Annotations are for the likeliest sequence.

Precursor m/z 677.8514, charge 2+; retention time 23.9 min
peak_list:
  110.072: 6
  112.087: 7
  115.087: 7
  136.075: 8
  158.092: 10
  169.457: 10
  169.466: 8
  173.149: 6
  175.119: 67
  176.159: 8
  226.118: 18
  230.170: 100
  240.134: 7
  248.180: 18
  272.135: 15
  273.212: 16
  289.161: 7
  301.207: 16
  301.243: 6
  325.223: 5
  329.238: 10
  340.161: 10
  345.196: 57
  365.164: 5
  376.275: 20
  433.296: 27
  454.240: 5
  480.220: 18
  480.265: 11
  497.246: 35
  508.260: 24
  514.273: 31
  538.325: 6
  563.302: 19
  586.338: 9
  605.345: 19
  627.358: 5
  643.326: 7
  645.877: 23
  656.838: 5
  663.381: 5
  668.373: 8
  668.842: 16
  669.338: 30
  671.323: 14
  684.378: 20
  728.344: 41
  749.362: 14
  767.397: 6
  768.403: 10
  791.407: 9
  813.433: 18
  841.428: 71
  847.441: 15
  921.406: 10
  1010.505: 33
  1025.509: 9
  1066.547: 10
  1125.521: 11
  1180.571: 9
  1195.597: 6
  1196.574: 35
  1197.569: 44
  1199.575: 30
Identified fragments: 175.119 = y1; 289.161 = y2; 514.273 = y4; 627.358 = y5; 684.378 = y6; 847.441 = y7; 1010.505 = y8; 345.196 = b1; 508.260 = b2; 671.323 = b3; 728.344 = b4; 841.428 = b5; 1066.547 = b7; 158.092 = y1-NH3; 272.135 = y2-NH3; 497.246 = y4-NH3; 480.265 = a2; 643.326 = a3; 813.433 = a5; 668.842 = parent-H2O²⁺; 669.338 = parent-NH3²⁺; 226.118 = int. PQ; 340.161 = int. PQN; 112.087 = immonium R-NH3; 136.075 = immonium Y; 230.170 = tag ion
Assignment: [TMT6plex]-DYYGLPQNR
Probability: 99%
Formula: C58[13C]4H92N15[15N]O18
Calculated mass: 1353.6880 Da
Mass error: +0.2 ppm
Bonds covered: 7 of 8
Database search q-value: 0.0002
Order taken from the database: P6-Q7

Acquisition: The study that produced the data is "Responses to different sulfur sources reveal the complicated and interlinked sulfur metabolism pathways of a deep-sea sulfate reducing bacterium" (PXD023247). In terms of species, the sample is from Oceanidesulfovibrio marinus. For digestion, trypsin was used. Spectra were acquired by HCD fragmentation; the instrument was Q Exactive Plus.